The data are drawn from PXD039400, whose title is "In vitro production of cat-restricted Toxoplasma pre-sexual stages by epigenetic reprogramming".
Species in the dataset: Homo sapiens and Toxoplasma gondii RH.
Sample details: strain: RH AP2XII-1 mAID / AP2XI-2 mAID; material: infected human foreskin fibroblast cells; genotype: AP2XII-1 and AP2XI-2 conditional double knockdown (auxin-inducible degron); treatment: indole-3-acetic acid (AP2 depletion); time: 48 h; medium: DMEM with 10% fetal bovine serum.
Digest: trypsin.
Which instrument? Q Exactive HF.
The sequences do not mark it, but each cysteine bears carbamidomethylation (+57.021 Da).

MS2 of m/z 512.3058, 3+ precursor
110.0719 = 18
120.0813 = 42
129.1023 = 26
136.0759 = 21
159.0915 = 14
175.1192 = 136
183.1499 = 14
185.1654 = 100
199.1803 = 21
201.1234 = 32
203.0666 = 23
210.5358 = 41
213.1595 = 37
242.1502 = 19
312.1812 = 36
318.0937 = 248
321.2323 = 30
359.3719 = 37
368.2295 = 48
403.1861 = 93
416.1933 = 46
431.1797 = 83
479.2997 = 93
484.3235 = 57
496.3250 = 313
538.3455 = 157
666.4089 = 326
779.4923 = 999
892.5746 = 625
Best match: LVSDDLILQLLHR
Posterior probability: 0.99
Alternatives: nothing close
Modifications: none; Bond coverage: 7 of 12; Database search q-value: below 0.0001; From protein: Adenylate kinase superfamily protein (BN1205_075830, A0A0F7UWC1); Taxon: Toxoplasma gondii; Neutral mass: 1533.896 Da; Order not fixed by the main ion series: L1-V2, S3-L6
Assignments:
y6	779.4923
y7	892.5746
y5	666.4089
internal SDD	318.0937
y4	538.3455
y1	175.1192
a2	185.1654
internal SDDL	431.1797
b2	213.1595
y2	312.1812
internal SD	203.0666
internal LQ	242.1502
imm H	110.0719